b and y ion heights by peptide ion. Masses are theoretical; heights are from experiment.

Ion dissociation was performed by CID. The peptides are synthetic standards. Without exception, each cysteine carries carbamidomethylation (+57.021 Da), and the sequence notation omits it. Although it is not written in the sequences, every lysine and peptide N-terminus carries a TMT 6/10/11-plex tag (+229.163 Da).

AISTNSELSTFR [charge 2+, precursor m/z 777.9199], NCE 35
301.207 | 0.550 b1
322.187 | 0.030 y2
376.701 | 0.050 y6++
414.291 | 0.520 b2
423.235 | 0.060 y3
477.238 | 0.010 y8++
501.323 | 0.220 b3
510.267 | 0.150 y4
571.278 | 0.010 y10++
602.371 | 0.160 b4
623.351 | 0.760 y5
716.414 | 0.280 b5
752.394 | 0.090 y6
803.446 | 0.160 b6
839.426 | 0.170 y7
932.489 | 0.980 b7
953.469 | 0.220 y8
1045.573 | 0.460 b8
1054.516 | 0.300 y9
1132.605 | 0.220 b9
1141.548 | 1.000 y10
1233.652 | 0.080 b10
1254.632 | 0.600 y11
1380.721 | 0.160 b11

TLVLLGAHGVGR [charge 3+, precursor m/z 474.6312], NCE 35
175.119 | 0.050 y1
232.140 | 0.040 y2
263.148 | 0.550 y5++
298.667 | 0.130 y6++
327.178 | 0.460 y7++
331.218 | 0.110 b1
383.720 | 0.430 y8++
388.230 | 0.980 y4
440.262 | 0.180 y9++
444.302 | 0.110 b2
489.796 | 0.030 y10++
517.832 | 0.440 b8++
525.289 | 0.520 y5
543.370 | 0.460 b3
546.342 | 0.210 b9++
596.326 | 0.210 y6
624.387 | 0.070 b11++
653.348 | 0.720 y7
656.454 | 1.000 b4
766.432 | 0.170 y8
769.539 | 0.230 b5
826.560 | 0.180 b6
879.516 | 0.020 y9
897.597 | 0.320 b7

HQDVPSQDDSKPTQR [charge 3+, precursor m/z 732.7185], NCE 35
305.661 | 0.019 b3++
367.229 | 0.058 b1
473.288 | 0.731 y6++
495.288 | 0.038 b2
501.278 | 0.135 y4
530.801 | 0.327 y7++
588.315 | 0.058 y8++
610.315 | 0.673 b3
626.294 | 0.019 b9++
652.344 | 0.058 y9++
695.860 | 0.038 y10++
709.383 | 0.231 b4
744.386 | 0.192 y11++
793.920 | 1.000 y12++
848.439 | 0.212 b11++
851.434 | 0.096 y13++
915.463 | 0.077 y14++
945.568 | 0.058 y6
947.489 | 0.019 b13++
1011.518 | 0.135 b14++
1021.526 | 0.192 b7
1060.595 | 0.019 y7
1136.553 | 0.154 b8
1251.580 | 0.173 b9
1487.765 | 0.019 y11